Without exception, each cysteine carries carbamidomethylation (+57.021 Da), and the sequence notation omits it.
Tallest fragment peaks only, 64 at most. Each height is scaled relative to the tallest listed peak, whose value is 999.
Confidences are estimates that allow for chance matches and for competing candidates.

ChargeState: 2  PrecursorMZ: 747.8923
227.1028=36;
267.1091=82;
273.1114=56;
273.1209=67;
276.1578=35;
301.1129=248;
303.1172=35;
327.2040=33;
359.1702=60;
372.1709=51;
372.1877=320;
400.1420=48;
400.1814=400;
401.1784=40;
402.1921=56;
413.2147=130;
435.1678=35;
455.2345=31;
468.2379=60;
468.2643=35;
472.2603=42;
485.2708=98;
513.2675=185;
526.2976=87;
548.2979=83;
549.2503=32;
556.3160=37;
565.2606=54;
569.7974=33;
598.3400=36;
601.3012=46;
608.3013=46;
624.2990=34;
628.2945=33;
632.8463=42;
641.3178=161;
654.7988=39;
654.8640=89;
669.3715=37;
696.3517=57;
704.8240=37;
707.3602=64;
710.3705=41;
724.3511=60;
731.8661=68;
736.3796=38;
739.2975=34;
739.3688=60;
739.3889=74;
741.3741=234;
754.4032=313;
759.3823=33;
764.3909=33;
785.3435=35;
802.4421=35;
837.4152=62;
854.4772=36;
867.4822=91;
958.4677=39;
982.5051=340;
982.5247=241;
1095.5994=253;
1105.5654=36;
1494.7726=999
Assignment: GENVIDILDLHEK
How sure: 99%
Elemental formula: C65H107N17O23
Calculated monoisotopic mass: 1493.7726 Da
Bonds covered: 10 of 12
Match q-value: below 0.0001
From protein: Beta-galactosidase (Amuc_0771, B2UQ71)
Organism: Akkermansia muciniphila
Observed mass: 1493.770 Da
Order not fixed by the main ion series: G1-E2, E12-K13
Fragment annotation: y2 276.1578, y3 413.2147, y4 526.2976, y5 641.3178, y6 754.4032, y7 867.4822, y8 982.5247, y9 1095.5994, y9^2 548.2979, y11^2 654.8640, b3 301.1129, b4 400.1814, b5 513.2675, b6 628.2945, b7 741.3741, b8 854.4772, y5-NH3 624.2990, y12-H2O^2 710.3705, b7-NH3 724.3511, a3 273.1209, a4 372.1877, a5 485.2708, parent-NH3^2 739.3889, parent 1494.7726, internal HE 267.1091, internal NVI 327.2040

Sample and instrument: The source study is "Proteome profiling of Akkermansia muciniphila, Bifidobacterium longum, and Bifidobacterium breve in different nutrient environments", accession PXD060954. Species sampled: Akkermansia muciniphila ATCC BAA-835. Sample conditions: strain: ATCC BAA-835; treatment: monoculture; medium: BHI base medium; material: cell pellet; time: 24 h. The digesting enzyme was trypsin. Instrument = timsTOF Pro.